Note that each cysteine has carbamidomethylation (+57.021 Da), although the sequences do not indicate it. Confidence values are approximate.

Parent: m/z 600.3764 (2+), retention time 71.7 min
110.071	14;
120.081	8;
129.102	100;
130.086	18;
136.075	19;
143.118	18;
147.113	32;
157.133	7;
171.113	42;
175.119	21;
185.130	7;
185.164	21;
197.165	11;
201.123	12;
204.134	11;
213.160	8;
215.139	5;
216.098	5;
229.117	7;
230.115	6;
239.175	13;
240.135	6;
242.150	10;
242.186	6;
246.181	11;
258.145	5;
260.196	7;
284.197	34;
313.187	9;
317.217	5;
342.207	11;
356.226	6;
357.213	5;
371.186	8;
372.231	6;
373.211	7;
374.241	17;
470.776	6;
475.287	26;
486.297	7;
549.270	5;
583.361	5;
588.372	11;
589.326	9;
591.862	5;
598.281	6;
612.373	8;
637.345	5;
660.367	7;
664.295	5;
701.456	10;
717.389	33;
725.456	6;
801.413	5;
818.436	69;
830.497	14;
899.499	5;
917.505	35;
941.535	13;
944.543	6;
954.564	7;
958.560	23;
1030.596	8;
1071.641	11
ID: KIQEILTQVK
How sure: 0.90
Competing matches: nothing close
Precursor error: +8.1 ppm | Matched intensity: 37% | Cleavages seen: 9 of 9 | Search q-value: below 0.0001 | Protein match: Insulin-like growth factor 2 mRNA-binding protein 3 (Igf2bp3, Q9CPN8) | Stretches of unproven order: none
Labelled peaks: {"y1-H2O": 129.102, "y1-NH3": 130.086, "y1": 147.113, "b2": 242.186, "y2": 246.181, "y3-NH3": 357.213, "y3": 374.241, "y8-H2O 2+": 470.776, "y4": 475.287, "y5": 588.372, "parent-NH3 2+": 591.862, "b5": 612.373, "y6": 701.456, "b6": 725.456, "y7": 830.497, "y8-NH3": 941.535, "b8": 954.564, "y8": 958.560, "y9": 1071.641}
Likely also present: VAIVTGANTGIGK/2 at m/z 600.85, with b2 171.113, y2 204.134, b3 284.197, y3 317.217, y6 589.326, y7 660.367, y8 717.389, y9 818.436, y10 917.505, y11 1030.596

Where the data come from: Organism of origin: Mus musculus. Protease: trypsin. Run on Orbitrap Exploris 480, fragmented with HCD.